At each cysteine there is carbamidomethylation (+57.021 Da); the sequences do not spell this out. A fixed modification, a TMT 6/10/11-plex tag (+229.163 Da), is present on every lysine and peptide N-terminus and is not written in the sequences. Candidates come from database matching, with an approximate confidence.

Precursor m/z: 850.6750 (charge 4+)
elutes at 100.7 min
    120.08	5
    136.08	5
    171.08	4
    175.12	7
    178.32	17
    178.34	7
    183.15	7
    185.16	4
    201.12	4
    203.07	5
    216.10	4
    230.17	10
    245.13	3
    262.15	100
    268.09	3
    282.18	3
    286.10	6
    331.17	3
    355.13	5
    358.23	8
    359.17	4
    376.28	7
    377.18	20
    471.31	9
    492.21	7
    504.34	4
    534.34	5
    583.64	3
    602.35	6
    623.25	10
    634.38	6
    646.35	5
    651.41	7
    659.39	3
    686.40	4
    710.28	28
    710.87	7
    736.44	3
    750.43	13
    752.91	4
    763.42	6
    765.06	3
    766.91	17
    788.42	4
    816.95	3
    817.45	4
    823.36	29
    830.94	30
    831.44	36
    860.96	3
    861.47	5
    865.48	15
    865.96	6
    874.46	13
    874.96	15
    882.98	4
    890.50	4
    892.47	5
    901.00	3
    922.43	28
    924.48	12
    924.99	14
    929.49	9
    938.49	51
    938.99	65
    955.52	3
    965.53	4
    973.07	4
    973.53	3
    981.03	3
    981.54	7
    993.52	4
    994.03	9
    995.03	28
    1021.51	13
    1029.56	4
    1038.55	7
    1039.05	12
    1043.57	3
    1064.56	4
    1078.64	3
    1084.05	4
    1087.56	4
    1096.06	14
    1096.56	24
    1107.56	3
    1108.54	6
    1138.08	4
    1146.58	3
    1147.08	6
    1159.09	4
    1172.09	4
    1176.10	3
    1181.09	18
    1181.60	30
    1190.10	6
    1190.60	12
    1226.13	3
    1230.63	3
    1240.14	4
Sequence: QLYEEEIRELQSQISDTSVVLSMDN[Deamidated]SR
Certainty: 0.99
Other candidates: none close
Calculated mass: 3398.6714 Da | Intensity explained: 71% | Bond coverage: 23 of 26 | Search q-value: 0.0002
Peak identities:
| m/z | ion |
|---|---|
| 262.15 | y2 |
| 938.99 | b13++ 13C |
| 938.49 | b13++ |
| 831.44 | b11++ 13C |
| 830.94 | b11++ |
| 1181.60 | b18-NH3++ |
| 823.36 | y7 |
| 710.28 | y6 |
| 995.03 | b14++ |
| 922.43 | y8 |
| 1096.56 | b16++ 13C |
| 377.18 | y3 |
| 1181.09 | b18-H2O++ |
| 766.91 | b10++ |
| 874.96 | b12++ 13C |
| 1096.06 | b16++ |
| 1021.51 | b6 |
| 874.46 | b12++ |
| 1190.60 | b18++ 13C |
| 1039.05 | b15++ 13C |
| 230.17 | whole tag |
| 623.25 | y5 |
| 929.49 | b13-H2O++ |
| 471.31 | b2 |
| 358.23 | b1 |
| 175.12 | y1 |
| 1038.55 | b15++ |
| 492.21 | y4 |
| 634.38 | b3 |
| 1108.54 | y10 |
| 1147.08 | b17++ 13C |
| 763.42 | b4 |
| 1190.10 | b18++ |
| 892.47 | b5 |
| 136.08 | Imm-Y |
| 203.07 | internal SD |
| 1138.08 | b17-NH3++ |
| 216.10 | internal QS |
| 359.17 | y3-H2O |
| 201.12 | internal IS |
| 245.13 | y2-NH3 |
| 1230.63 | b19-H2O++ |
| 1146.58 | b17++ |

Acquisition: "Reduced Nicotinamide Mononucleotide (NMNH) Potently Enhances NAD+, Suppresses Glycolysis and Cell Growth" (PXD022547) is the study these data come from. The sample was prepared from Homo sapiens. Conditions of this sample: material: cultured cells. Digestion was done with trypsin. Fragment spectra were generated by HCD and measured on Orbitrap Fusion Lumos.